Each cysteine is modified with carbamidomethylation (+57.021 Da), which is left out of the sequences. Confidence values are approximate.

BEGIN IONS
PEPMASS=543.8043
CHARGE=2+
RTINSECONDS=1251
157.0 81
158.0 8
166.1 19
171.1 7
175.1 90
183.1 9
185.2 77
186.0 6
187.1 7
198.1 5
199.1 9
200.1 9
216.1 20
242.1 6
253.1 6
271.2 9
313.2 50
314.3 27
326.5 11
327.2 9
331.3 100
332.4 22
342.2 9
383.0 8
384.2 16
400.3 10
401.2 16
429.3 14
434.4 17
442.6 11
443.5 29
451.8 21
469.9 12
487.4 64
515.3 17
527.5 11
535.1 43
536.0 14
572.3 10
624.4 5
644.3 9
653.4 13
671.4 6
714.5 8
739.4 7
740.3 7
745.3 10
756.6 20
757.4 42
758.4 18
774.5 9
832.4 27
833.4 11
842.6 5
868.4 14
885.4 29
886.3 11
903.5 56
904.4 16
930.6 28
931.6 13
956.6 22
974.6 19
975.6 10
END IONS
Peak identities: 175.1 = y1 +R; 331.3 = y2 +R; 774.5 = y6; 451.8 = y7^2 +Q; 487.4 = y8^2 +A; 185.2 = b2 +LA; 313.2 = b3 +Q; 400.3 = b4 +S; 429.3 = y3-NH3; 757.4 = y6-NH3; 956.6 = y8-NH3; 624.4 = b6-NH3; 739.4 = b7-NH3; 157.0 = a2 or y1-H2O; 535.1 = prec-H2O^2; 758.4 = y6-NH3 iso1
Suggested sequence: LAQSQLDRR
Estimated probability: 0.99
PTMs: none
Elemental formula: C44H79N17O15
Error: -0.1 ppm
Explained intensity: 49%
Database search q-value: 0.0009
Source protein: Universal stress protein family protein (MSMEG_5245, A0R2V3)
Residues: 198-206
Neutral mass: 1085.594 Da
Order taken from the database: Q5-D7

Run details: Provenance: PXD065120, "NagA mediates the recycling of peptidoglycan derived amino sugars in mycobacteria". Source species: Mycolicibacterium smegmatis. Recorded for this sample: material: whole cells; medium: Middlebrook 7H9; time: mid-exponential phase (OD600 0.8); genotype: wild type. Protease used: trypsin. Spectra from Orbitrap Fusion. MS2 resolution: low (0.5 m/z tolerance).